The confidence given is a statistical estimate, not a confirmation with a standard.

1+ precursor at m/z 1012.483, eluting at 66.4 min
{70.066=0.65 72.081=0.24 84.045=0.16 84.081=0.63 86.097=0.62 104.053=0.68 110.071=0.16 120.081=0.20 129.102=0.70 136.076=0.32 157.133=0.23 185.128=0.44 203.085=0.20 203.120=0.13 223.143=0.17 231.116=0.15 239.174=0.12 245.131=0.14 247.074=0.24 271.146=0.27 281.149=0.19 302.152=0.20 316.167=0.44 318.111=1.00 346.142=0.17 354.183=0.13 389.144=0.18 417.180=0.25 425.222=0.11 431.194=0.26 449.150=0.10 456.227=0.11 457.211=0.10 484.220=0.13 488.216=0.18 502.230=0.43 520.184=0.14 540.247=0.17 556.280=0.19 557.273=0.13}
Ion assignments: 72.081 -> V immonium, 86.097 -> L/I immonium, 104.053 -> M immonium, 136.076 -> Y immonium, 157.133 -> a2, 185.128 -> b2, 281.149 -> y2, 316.167 -> b3, 318.111 -> int. MAD, 346.142 -> int. DMV, 417.180 -> int. ADMV, 431.194 -> int. LMAD, 449.150 -> int. MADM, 484.220 -> b5-18, 502.230 -> b5
Possible identities:
- ALMADMVYV (95%)
Chemical formula: C45H73N9O13S2
Theoretical neutral mass: 1011.4769 Da
Matched intensity: 50%
Organism: Homo sapiens
Precursor neutral mass: 1011.476 Da

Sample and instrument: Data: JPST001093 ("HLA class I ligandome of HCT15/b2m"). The origin of the sample is Homo sapiens. The analysis was done without digesting the sample with a protease. Spectra were acquired on Q Exactive.